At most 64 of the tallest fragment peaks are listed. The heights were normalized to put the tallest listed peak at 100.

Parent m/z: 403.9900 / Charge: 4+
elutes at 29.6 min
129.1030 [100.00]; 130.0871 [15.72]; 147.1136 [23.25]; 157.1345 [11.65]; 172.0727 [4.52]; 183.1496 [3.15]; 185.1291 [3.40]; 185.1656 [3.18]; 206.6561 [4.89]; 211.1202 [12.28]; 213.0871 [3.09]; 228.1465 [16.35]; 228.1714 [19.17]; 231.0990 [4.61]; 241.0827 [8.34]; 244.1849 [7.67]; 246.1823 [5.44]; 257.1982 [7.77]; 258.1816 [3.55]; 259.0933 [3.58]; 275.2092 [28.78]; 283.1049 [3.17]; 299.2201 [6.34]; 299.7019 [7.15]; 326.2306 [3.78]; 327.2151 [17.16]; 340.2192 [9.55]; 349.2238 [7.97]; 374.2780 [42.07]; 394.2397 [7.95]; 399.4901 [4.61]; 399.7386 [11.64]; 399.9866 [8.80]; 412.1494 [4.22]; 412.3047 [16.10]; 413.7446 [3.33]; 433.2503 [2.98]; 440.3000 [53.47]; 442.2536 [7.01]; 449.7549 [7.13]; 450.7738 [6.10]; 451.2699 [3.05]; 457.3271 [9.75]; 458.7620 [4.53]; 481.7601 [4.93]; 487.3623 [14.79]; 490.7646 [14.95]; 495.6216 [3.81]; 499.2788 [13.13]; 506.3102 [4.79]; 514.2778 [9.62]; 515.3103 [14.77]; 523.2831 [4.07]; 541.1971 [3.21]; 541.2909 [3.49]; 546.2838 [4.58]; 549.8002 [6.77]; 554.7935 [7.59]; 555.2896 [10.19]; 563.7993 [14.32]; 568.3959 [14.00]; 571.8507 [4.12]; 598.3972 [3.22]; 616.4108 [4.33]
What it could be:
* ARVLKEEGNELVKK: 99%
Modified residues: none; Monoisotopic mass: 1611.9308 Da; Cleavages seen: 12 of 13; Source protein: Mitochondrial import receptor subunit TOM34 (TOMM34, Q15785); Organism: Homo sapiens; Precursor neutral mass: 1611.931 Da; Order taken from the database: A1-R2
Peak labels:
129.1030 [100.00] [y1-H2O]; 130.0871 [15.72] [y1-NH3]; 147.1136 [23.25] [y1]; 157.1345 [11.65] [unassigned]; 172.0727 [4.52] [internal GN]; 183.1496 [3.15] [unassigned]; 185.1291 [3.40] [unassigned]; 185.1656 [3.18] [unassigned]; 206.6561 [4.89] [unassigned]; 211.1202 [12.28] [b2-NH3]; 213.0871 [3.09] [unassigned]; 228.1465 [16.35] [b2]; 228.1714 [19.17] [internal VK]; 231.0990 [4.61] [internal EE-CO]; 241.0827 [8.34] [internal EE-H2O]; 244.1849 [7.67] [y4^2]; 246.1823 [5.44] [unassigned]; 257.1982 [7.77] [y2-H2O]; 258.1816 [3.55] [y2-NH3]; 259.0933 [3.58] [internal EE]; 275.2092 [28.78] [y2]; 283.1049 [3.17] [unassigned]; 299.2201 [6.34] [a3]; 299.7019 [7.15] [y5-H2O^2]; 326.2306 [3.78] [unassigned]; 327.2151 [17.16] [b3]; 340.2192 [9.55] [b6-H2O^2]; 349.2238 [7.97] [b6^2]; 374.2780 [42.07] [y3]; 394.2397 [7.95] [y7^2]; 399.4901 [4.61] [prec-H2O^4]; 399.7386 [11.64] [prec-NH3^4]; 399.9866 [8.80] [prec-NH3^4+i]; 412.1494 [4.22] [unassigned]; 412.3047 [16.10] [a4]; 413.7446 [3.33] [b7^2]; 433.2503 [2.98] [b8-H2O^2]; 440.3000 [53.47] [b4]; 442.2536 [7.01] [b8^2]; 449.7549 [7.13] [y8-H2O^2]; 450.7738 [6.10] [unassigned]; 451.2699 [3.05] [unassigned]; 457.3271 [9.75] [unassigned]; 458.7620 [4.53] [y8^2]; 481.7601 [4.93] [unassigned]; 487.3623 [14.79] [y4]; 490.7646 [14.95] [b9-NH3^2]; 495.6216 [3.81] [unassigned]; 499.2788 [13.13] [b9^2]; 506.3102 [4.79] [unassigned]; 514.2778 [9.62] [y9-H2O^2]; 515.3103 [14.77] [unassigned]; 523.2831 [4.07] [y9^2]; 541.1971 [3.21] [unassigned]; 541.2909 [3.49] [unassigned]; 546.2838 [4.58] [unassigned]; 549.8002 [6.77] [unassigned]; 554.7935 [7.59] [b10-H2O^2]; 555.2896 [10.19] [b10-NH3^2]; 563.7993 [14.32] [b10^2]; 568.3959 [14.00] [b5]; 571.8507 [4.12] [unassigned]; 598.3972 [3.22] [y5-H2O]; 616.4108 [4.33] [y5]

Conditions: Species of origin: Homo sapiens. Digestion protease: trypsin. Fragmentation: HCD.